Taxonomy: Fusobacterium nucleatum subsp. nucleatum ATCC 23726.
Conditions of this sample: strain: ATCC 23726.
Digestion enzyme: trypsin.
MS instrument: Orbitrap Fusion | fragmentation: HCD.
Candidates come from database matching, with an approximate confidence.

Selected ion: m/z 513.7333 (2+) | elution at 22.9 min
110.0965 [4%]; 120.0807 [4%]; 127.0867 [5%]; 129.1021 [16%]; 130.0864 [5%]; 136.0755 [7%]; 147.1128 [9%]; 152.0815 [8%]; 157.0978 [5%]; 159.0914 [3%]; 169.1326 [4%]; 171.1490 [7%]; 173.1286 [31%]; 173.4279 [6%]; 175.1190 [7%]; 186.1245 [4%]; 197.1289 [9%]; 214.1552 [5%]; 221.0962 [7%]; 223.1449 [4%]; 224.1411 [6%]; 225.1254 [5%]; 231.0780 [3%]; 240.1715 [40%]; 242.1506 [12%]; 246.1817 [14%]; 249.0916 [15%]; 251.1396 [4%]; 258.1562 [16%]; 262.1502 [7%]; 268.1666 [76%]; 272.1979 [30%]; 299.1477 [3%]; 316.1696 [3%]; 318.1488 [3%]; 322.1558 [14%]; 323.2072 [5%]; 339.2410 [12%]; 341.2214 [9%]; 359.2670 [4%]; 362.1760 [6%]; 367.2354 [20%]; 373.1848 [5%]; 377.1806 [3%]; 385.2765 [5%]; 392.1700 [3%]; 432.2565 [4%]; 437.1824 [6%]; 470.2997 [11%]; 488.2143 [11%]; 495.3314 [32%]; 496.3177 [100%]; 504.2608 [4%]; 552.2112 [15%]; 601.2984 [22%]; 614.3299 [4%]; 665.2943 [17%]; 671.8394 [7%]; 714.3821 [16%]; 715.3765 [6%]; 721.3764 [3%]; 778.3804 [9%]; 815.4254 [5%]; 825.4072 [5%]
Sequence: M[Oxidation]TLLDDM[Oxidation]R - high, 90%
Formula: C40H71N11O16S2 | Theoretical neutral mass: 1025.4522 Da | Backbone bonds with an ion: 6 of 7 | Protein's organism: Fusobacterium nucleatum | Order not fixed by the main ion series: M1-T2
Fragment assignments: 601.2984 y5-CH4SO; 665.2943 y5; 714.3821 y6-CH4SO; 258.1562 y2-CH4SO; 249.0916 b2; 552.2112 y4; 322.1558 y2; 488.2143 y4-CH4SO; 778.3804 y6; 175.1190 y1; 221.0962 a2; 362.1760 b3; 437.1824 y3; 373.1848 y3-CH4SO; 815.4254 y7-CH4SO; 231.0780 b2-H2O